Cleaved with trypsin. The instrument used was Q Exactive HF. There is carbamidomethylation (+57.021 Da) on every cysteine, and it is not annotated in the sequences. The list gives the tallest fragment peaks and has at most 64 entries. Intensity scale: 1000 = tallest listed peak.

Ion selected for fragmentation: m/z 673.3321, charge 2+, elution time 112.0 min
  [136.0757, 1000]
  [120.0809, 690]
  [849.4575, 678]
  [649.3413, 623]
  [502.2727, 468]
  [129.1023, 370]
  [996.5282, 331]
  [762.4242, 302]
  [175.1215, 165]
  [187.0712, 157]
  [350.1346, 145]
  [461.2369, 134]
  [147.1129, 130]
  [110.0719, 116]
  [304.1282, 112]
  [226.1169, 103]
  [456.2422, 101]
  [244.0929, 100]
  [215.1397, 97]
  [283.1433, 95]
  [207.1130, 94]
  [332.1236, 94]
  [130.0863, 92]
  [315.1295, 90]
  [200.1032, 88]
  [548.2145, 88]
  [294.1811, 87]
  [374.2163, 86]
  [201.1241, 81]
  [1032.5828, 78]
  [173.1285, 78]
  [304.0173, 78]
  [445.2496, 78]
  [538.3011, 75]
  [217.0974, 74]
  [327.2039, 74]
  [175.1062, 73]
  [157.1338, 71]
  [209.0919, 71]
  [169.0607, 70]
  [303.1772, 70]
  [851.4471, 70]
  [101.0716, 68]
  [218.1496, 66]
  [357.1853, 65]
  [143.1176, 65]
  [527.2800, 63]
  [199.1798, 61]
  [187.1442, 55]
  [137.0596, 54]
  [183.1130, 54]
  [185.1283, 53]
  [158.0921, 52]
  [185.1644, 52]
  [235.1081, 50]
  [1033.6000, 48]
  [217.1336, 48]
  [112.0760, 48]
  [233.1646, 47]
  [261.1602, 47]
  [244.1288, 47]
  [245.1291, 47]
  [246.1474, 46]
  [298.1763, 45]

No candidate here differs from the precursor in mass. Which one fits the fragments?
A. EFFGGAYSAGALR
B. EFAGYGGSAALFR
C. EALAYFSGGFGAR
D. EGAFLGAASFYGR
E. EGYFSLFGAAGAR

E - EGYFSLFGAAGAR. Matches (b and y ions) = 1 for A, 1 for B, 2 for C, 2 for D and 11 for E.

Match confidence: 0.99
Labelled peaks: 120.0809 (immonium F); 136.0757 (immonium Y); 158.0921 (y1-NH3); 169.0607 (b2-H2O); 173.1285 (SL-CO internal); 175.1215 (y1); 183.1130 (SL-H2O internal); 187.0712 (b2); 200.1032 (GAA internal); 201.1241 (SL internal); 207.1130 (FS-CO internal); 217.0974 (FS-H2O internal); 233.1646 (LF-CO internal); 235.1081 (FS internal); 261.1602 (LF internal); 303.1772 (y3); 332.1236 (b3-H2O); 350.1346 (b3); 357.1853 (y4-NH3); 374.2163 (y4); 445.2496 (y5); 502.2727 (y6); 649.3413 (y7); 762.4242 (y8); 849.4575 (y9); 996.5282 (y10)